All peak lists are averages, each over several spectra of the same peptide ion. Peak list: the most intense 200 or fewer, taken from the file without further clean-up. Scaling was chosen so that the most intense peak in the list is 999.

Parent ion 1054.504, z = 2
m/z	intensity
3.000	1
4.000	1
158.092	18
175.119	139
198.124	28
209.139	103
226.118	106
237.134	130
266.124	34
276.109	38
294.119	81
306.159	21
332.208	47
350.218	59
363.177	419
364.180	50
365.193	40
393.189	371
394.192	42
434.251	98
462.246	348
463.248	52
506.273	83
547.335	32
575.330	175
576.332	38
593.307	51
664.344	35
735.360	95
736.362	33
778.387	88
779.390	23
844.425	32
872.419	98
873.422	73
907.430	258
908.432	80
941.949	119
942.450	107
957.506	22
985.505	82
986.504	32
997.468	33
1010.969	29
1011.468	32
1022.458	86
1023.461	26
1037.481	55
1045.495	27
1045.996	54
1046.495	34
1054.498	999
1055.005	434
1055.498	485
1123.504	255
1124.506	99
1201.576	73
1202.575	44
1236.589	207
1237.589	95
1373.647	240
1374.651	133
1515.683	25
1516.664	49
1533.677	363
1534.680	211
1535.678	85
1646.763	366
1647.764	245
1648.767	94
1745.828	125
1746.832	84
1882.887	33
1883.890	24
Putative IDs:
- PQHVIC[+57.0215]HLTDENASISMR, 0.99
Mods: carbamidomethylation on C6
Elemental formula: C87H142N28O29S2
Monoisotopic mass: 2106.9939 Da
Matched intensity: 97%
Bond coverage: 16 of 17
Source protein: DNA-directed RNA polymerase subunit alpha (rpoA, P0A7Z4)
Residues: 126-143
Organism: Escherichia coli
Stretches of unproven order: P1-Q2
Peak labels: 175.119 -> y1, 306.159 -> y2, 393.189 -> y3, 506.273 -> y4, 593.307 -> y5, 664.344 -> y6, 778.387 -> y7, 907.430 -> y8, 1022.458 -> y9, 1123.504 -> y10, 1236.589 -> y11, 1373.647 -> y12, 1533.677 -> y13, 1646.763 -> y14, 1745.828 -> y15, 1882.887 -> y16, 941.949 -> y16 2+, 226.118 -> b2, 363.177 -> b3, 462.246 -> b4, 575.330 -> b5, 735.360 -> b6, 872.419 -> b7, 985.505 -> b8, 1201.576 -> b10, 158.092 -> y1-NH3, 1516.664 -> y13-NH3, 997.468 -> y17-NH3 2+, 198.124 -> a2, 434.251 -> a4, 547.335 -> a5, 844.425 -> a7, 957.506 -> a8, 1045.495 -> parent-H2O 2+, 1045.996 -> parent-NH3 2+, 1054.498 -> parent 2+, 209.139 -> HV-CO internal, 237.134 -> HV internal, 266.124 -> QH internal, 350.218 -> HVI internal, 365.193 -> QHV internal, 364.180 -> b3 13C, 394.192 -> y3 13C, 463.248 -> b4 13C, 576.332 -> b5 13C, 736.362 -> b6 13C, 779.390 -> y7 13C, 873.422 -> b7 13C, 908.432 -> y8 13C, 942.450 -> y16 2+ 13C, 986.504 -> b8 13C, 1023.461 -> y9 13C, 1046.495 -> parent-NH3 2+ 13C, 1055.005 -> parent 2+ 13C, 1055.498 -> parent 2+ 13C2, 1124.506 -> y10 13C, 1202.575 -> b10 13C, 1237.589 -> y11 13C, 1374.651 -> y12 13C, 1534.680 -> y13 13C, 1535.678 -> y13 13C2, 1647.764 -> y14 13C, 1648.767 -> y14 13C2, 1746.832 -> y15 13C, 1883.890 -> y16 13C

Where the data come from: Taxon: Escherichia coli. Fragment ions were generated by HCD.